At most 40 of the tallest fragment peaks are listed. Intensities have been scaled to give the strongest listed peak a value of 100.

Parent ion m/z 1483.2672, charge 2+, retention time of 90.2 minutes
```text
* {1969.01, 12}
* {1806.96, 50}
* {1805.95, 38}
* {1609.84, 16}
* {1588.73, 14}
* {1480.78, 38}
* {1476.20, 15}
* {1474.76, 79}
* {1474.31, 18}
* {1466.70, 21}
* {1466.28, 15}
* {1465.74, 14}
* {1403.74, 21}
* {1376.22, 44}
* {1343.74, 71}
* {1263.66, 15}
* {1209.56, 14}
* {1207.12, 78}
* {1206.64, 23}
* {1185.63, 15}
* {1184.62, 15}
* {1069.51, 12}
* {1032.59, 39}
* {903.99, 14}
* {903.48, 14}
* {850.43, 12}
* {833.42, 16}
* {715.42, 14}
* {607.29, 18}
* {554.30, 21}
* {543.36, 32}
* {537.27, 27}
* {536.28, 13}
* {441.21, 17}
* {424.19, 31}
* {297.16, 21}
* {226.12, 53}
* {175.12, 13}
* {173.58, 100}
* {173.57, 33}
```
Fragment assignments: 175.12 [y1 +R], 543.36 [y5], 715.42 [y7 +GD], 1032.59 [y10 +VAF], 1343.74 [y13 +PVD], 1480.78 [y14 +H], 1609.84 [y15 +E], 1805.95 [y17 +PV], 903.48 [y17²⁺], 1969.01 [y18 +Y], 1206.64 [y22²⁺], 441.21 [b4], 554.30 [b5 +L], 850.43 [b8 +PQA], 424.19 [b4-NH3], 536.28 [b5-H2O], 537.27 [b5-NH3], 833.42 [b8-NH3], 1474.76 [precursor-NH3²⁺], 226.12 [int(PQ)], 297.16 [int(PQA)], 607.29 [int(PQAFY)], 1806.96 [y17 iso1]
Leading candidate: QSPQLPQAFYPVEHPVDVAFGDILAAR (fairly confident)
Modified residues: none; Calculated monoisotopic mass: 2964.5134 Da; Precursor mass error: +2.2 ppm; Intensity explained: 59%; Bonds covered: 12 of 26; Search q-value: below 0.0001; Organism: Mus musculus; Measured neutral mass: 2964.520 Da; Stretches of unproven order: Q1-Q4, P6-A8, P11-V12, P15-D17, V18-F20, G21-D22, I23-A26

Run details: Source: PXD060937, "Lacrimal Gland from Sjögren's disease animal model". The sample derives from Mus musculus. Recorded for this sample: material: lacrimal gland; strain: BALB/c; health: healthy control; time: 38 weeks of age; extract: urea lysate, S-Trap tryptic digest. Cleavage enzyme: trypsin. For these measurements the instrument was Orbitrap Fusion ETD and fragmentation was done by HCD.